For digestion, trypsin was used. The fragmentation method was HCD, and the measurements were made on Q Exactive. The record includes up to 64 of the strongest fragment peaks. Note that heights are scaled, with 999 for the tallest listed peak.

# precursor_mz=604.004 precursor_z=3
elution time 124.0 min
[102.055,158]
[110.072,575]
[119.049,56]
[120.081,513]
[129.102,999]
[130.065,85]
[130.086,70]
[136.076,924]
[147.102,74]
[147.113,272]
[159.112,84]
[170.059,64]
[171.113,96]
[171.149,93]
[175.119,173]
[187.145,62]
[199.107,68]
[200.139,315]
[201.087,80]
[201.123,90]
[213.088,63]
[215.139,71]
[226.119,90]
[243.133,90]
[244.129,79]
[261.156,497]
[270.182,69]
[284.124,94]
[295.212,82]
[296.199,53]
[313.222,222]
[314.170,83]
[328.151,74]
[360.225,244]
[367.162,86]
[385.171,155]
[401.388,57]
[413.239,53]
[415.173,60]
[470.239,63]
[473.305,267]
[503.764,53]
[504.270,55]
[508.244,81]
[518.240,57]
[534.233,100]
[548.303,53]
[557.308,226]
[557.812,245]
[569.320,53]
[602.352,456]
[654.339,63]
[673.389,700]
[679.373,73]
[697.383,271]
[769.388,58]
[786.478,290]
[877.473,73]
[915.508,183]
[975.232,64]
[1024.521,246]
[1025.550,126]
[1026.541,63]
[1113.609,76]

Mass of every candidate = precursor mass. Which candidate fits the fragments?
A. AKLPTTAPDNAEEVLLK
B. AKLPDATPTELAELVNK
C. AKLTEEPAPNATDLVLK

B, AKLPDATPTELAELVNK. The counts of b and y ions that match are 5 for A, 15 for B and 3 for C.

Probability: 99%
Interpreted peaks:
102.055	immonium E
129.102	y1-H2O
130.086	y1-NH3
147.113	y1
171.113	int TP-CO
199.107	int TP
200.139	b2
201.087	int AE
213.088	int PD
215.139	int EL-CO
243.133	int EL
244.129	y2-NH3
261.156	y2
284.124	int PDA
295.212	b3-H2O
296.199	b3-NH3
313.222	b3
314.170	int ELA
328.151	int PTE
360.225	y3
385.171	int PDAT
413.239	int AELV
473.305	y4
503.764	b10-H2O++
504.270	b10-H2O++ isotope
548.303	y10-H2O++
557.308	y10++
557.812	y10++ isotope
569.320	b11++
602.352	y5
673.389	y6
679.373	b7-H2O
697.383	b7
786.478	y7
877.473	b9-H2O
915.508	y8
1024.521	b10
1113.609	y10